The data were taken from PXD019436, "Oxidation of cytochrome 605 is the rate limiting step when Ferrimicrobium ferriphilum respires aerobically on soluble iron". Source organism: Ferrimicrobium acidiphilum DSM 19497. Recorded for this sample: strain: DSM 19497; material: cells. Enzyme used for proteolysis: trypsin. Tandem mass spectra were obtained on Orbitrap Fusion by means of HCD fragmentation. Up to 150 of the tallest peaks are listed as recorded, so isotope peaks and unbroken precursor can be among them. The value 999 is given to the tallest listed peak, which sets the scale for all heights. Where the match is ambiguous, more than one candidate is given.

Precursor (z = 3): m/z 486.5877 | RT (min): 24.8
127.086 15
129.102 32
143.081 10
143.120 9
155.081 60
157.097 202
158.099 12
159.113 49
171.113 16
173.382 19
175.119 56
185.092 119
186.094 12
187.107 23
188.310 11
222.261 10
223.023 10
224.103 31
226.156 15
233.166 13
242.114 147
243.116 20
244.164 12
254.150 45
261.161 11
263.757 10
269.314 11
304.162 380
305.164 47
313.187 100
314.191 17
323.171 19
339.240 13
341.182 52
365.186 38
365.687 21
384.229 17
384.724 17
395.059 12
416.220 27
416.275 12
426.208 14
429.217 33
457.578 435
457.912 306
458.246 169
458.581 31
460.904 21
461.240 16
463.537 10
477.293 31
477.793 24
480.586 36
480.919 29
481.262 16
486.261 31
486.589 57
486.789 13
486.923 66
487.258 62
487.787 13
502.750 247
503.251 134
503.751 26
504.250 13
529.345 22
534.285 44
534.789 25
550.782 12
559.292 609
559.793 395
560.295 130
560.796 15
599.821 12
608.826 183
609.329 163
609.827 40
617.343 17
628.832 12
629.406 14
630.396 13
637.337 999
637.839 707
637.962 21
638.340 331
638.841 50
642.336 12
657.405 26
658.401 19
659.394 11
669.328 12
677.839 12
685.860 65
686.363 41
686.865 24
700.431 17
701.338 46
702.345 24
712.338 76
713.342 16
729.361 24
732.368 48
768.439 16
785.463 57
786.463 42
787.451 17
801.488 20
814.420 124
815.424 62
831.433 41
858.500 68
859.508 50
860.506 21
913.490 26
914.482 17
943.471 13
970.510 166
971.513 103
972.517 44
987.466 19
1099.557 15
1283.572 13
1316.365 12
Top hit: SPGVLFQPGRDQ(+0.98)R
Confidence: very high
PTMs: deamidation on Q12; Elemental formula: C63H100N20O20; Calculated monoisotopic mass: 1456.7423 Da; Precursor mass error: -0.7 ppm; Intensity explained: 79%; Bond coverage: 9 of 12; Protein: DNA-directed RNA polymerase subunit beta (rpoB, A0A0D8FWV3); Species: Ferrimicrobium acidiphilum
Explained peaks: 127.086 -> PG-CO internal | 155.081 -> PG internal | 157.097 -> a2 | 158.099 -> a2 13C | 175.119 -> y1 | 185.092 -> b2 | 186.094 -> b2 13C | 224.103 -> b3-H2O | 233.166 -> LF-CO internal | 242.114 -> b3 | 243.116 -> b3 13C | 254.150 -> PGV internal | 261.161 -> LF internal | 304.162 -> y2 | 305.164 -> y2 13C | 313.187 -> a4 | 314.191 -> a4 13C | 323.171 -> b4-H2O | 341.182 -> b4 | 365.186 -> y6++ | 365.687 -> y6++ 13C | 426.208 -> PGRD internal | 429.217 -> y7++ | 457.578 -> y12+++ | 457.912 -> y12+++ 13C | 458.246 -> y12+++ 13C2 | 458.581 -> y12+++ 13C3 | 480.586 -> prec-H2O+++ | 480.919 -> prec-H2O+++ 13C | 486.589 -> prec+++ | 486.923 -> prec+++ 13C | 487.258 -> prec+++ 13C2 | 502.750 -> y8++ | 503.251 -> y8++ 13C | 503.751 -> y8++ 13C2 | 504.250 -> y8++ 13C3 | 550.782 -> y9-NH3++ | 559.292 -> y9++ | 559.793 -> y9++ 13C | 560.295 -> y9++ 13C2 | 560.796 -> y9++ 13C3 | 599.821 -> y10-H2O++ | 608.826 -> y10++ | 609.329 -> y10++ 13C | 609.827 -> y10++ 13C2 | 637.337 -> y11++ | 637.839 -> y11++ 13C | 638.340 -> y11++ 13C2 | 638.841 -> y11++ 13C3 | 685.860 -> y12++ | 686.363 -> y12++ 13C | 686.865 -> y12++ 13C2 | 712.338 -> y6-NH3 | 713.342 -> y6-NH3 13C | 729.361 -> y6 | 987.466 -> y8-NH3 | 1099.557 -> y9-H2O